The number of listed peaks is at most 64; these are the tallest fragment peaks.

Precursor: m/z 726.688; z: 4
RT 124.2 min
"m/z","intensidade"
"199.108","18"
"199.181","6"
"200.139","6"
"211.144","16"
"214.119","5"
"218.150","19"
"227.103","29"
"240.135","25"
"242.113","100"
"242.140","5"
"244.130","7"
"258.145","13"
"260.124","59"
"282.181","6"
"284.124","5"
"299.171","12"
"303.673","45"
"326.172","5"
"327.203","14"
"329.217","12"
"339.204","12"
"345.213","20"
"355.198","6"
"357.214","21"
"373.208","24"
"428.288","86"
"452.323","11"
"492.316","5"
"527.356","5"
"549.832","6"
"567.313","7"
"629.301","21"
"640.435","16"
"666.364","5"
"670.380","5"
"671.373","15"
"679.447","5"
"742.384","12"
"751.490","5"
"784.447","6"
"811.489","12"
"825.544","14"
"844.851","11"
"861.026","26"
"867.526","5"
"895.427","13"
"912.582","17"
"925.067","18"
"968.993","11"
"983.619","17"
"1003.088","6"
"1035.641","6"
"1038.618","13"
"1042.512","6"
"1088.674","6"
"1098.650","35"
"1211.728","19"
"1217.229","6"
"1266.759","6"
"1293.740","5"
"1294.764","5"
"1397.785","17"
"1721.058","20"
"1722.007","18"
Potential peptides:
1. TSAIVGSLVNIKPLLWLDASGKLVPIAK (prob. 0.99)
PTMs: none; Chemical formula: C136H231N33O36; Cleavages seen: 15 of 27; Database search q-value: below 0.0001; Precursor neutral mass: 2902.723 Da
Ions assigned: 200.139 = y2-H2O, 211.144 = int. PL, 214.119 = int. VN, 218.150 = y2, 240.135 = int. GSL-H2O, 242.113 = b3-H2O, 244.130 = int. VGS, 258.145 = int. GSL, 260.124 = b3, 282.181 = int. PIA, 327.203 = int. LVN, 345.213 = a4, 355.198 = b4-H2O, 357.214 = int. IVGS, 373.208 = b4, 428.288 = y4, 452.323 = int. IKPL, 492.316 = y10^2+, 527.356 = y5, 549.832 = y11^2+, 640.435 = y6, 811.489 = y23^3+, 825.544 = y8, 861.026 = y16^2+, 912.582 = y9, 925.067 = y17^2+, 983.619 = y10, 1038.618 = y19^2+, 1098.650 = y11, 1211.728 = y12, 1721.058 = y16

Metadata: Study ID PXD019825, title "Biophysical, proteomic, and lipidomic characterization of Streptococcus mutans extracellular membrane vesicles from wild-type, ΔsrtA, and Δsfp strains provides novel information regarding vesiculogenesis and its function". The sample was obtained from Streptococcus mutans serotype C. The sample: material: cytoplasmic membrane; medium: Terleckyj defined medium; genotype: wild type. Protease used: trypsin. Source instrument: Q Exactive HF.